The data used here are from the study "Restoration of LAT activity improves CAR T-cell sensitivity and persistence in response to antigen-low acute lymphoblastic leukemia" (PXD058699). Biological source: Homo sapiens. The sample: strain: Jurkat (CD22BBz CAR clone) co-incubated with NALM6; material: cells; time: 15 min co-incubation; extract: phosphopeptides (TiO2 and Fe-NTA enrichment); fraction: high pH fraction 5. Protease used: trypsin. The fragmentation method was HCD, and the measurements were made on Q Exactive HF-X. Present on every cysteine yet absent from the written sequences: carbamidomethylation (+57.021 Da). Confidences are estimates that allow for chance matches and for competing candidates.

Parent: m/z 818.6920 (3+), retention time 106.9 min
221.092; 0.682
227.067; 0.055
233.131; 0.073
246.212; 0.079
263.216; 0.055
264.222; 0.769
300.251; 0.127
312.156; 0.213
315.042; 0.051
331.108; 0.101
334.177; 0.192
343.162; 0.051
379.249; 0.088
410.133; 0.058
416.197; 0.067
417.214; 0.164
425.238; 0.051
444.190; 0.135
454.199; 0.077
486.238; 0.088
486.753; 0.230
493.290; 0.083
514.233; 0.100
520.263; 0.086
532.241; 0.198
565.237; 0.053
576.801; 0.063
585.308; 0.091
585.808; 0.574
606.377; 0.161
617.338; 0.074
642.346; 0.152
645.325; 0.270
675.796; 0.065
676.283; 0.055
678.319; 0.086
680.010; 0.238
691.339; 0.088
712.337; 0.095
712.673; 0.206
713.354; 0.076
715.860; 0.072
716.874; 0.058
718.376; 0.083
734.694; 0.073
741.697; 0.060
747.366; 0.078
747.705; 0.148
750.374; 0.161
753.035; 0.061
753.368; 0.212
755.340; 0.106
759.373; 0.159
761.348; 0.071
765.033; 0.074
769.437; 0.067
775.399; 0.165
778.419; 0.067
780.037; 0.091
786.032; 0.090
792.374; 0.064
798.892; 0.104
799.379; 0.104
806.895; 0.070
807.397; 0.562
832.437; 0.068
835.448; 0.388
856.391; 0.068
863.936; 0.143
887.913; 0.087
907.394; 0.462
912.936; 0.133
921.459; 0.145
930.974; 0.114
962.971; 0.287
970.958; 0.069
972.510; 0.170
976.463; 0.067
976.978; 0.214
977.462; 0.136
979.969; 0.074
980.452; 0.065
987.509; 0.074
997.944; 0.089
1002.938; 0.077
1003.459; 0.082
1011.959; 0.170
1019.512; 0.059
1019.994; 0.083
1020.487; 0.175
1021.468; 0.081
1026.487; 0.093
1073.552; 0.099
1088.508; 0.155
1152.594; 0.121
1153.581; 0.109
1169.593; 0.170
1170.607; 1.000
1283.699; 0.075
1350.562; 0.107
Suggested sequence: GYLT(ph)DLNS(ph)M(ox)IPTHGGDINDIK(+4)
Confidence in the match: 99%
Mass error: +0.7 ppm
Share of listed intensity explained: 53%
Bond coverage: 16 of 20
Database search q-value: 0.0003
From protein: Pre-mRNA-processing factor 6 (PRPF6, O94906)
Position in protein: 272-292
Protein's organism: Homo sapiens
Peak annotations: y2+ +IK(+4) = 264.222 | y3+ +D = 379.249 | y4+ +N = 493.290 | y5+ +I = 606.377 | y7+ +GD = 778.419 | y8+ +G = 835.448 | y9+ +H = 972.510 | y9++ = 486.753 | y10+ +T = 1073.552 | y11+ +P = 1170.607 | y11++ = 585.808 | y12+ +I = 1283.699 | y12++ = 642.346 | y13++ +M(ox) = 715.860 | y14++ +S(ph) = 799.379 | y15++ +N = 856.391 | y16++ +L = 912.936 | b2+ +GY = 221.092 | b3+ +L = 334.177 | y2-H2O+ = 246.212 | y11-H2O+ = 1152.594 | y11-NH3+ = 1153.581 | y11-H2O++ = 576.801 | y14-H3PO4++ = 750.374 | y15-H3PO4++ = 807.397 | y16-H3PO4++ = 863.936 | y17-H3PO4++ = 921.459 | y18-H3PO4++ = 1011.959 | b4-H3PO4+ = 417.214 | b5-H3PO4+ = 532.241 | b6-H3PO4+ = 645.325 | b7-H3PO4+ = 759.373 | prec-H3PO4+++ = 786.032 | int. S(ph)M(ox) = 315.042 | int. DLN = 343.162 | int. LT(ph)D = 410.133 | int. PTHGGD = 565.237